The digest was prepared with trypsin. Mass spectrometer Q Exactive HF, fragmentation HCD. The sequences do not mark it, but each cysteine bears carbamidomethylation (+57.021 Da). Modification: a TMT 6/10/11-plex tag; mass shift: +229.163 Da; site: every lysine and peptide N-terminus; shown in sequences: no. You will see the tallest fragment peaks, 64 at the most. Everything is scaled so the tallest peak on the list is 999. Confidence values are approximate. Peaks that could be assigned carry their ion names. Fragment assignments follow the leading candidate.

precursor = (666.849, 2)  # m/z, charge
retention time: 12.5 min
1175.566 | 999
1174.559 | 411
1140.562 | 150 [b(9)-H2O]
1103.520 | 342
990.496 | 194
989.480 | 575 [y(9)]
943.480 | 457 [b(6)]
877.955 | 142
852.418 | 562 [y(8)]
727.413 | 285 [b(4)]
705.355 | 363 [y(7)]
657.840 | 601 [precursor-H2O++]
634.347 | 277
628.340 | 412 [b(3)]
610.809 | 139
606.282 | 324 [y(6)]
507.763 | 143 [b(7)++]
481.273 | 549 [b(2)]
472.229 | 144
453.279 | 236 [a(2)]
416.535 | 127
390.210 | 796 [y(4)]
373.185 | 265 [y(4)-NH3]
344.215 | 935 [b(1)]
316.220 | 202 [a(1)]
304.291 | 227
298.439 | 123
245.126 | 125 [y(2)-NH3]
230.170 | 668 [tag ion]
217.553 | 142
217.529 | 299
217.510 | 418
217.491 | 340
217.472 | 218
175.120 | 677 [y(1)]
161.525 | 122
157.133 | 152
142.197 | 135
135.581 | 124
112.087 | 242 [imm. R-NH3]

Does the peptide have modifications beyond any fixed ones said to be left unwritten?
No, nothing to report.

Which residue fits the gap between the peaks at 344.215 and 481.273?
The gap amounts to 137.058; the matching residue is histidine (H) at residue mass 137.059.

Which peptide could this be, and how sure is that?
* NHFVSEAGSR 99%

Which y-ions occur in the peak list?
y1, y4, y6, y7, y8 and y9.

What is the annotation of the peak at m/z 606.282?
For m/z 606.282, the assignment is y(6): the last 6 residues (SEAGSR), charge 1+.